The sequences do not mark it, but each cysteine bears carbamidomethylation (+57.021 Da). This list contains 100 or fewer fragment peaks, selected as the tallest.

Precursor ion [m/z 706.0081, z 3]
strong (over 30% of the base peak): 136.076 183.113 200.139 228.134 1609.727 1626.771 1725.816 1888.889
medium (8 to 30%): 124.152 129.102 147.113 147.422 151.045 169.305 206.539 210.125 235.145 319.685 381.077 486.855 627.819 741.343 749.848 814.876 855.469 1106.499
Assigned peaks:
y1 +K	147.11
y8	855.47
y11++ +DFH	627.82
y13++ +ED	749.85
y14 +Q	1626.77
y15 +V	1725.82
y16 +Y	1888.89
b2 +QV	228.13
y1-H2O	129.10
y13-NH3++	741.34
y14-NH3	1609.73
b2-H2O	210.13
a2	200.14
Y immonium	136.08
Call: QVYVQEDDFHGQATTHIK (prob. 0.90)
Molecular formula: C93H138N26O31
Theoretical neutral mass: 2115.0021 Da
Precursor mass error: +0.2 ppm
Matched intensity: 75%
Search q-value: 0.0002
Source protein: Vacuolar protein sorting-associated protein 16 homolog (LOC113505783, A0A7E5WW71)
Protein positions: 607-624
Species: Trichoplusia ni
Order not shown by the fragments: Q1-V2, E6-D7, D8-H10, G11-I17

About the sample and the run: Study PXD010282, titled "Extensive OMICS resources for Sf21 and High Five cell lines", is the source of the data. The study's record names Spodoptera frugiperda and Trichoplusia ni. Recorded for this sample: strain: High Five; material: cells; extract: tryptic peptides, high pH reversed-phase prefractionated; method: MaxQuant Andromeda peak list, HCD FTMS. The digestion used trypsin. Peaks come from MaxQuant's processed lists, in which most multiply charged fragments are given as 1+.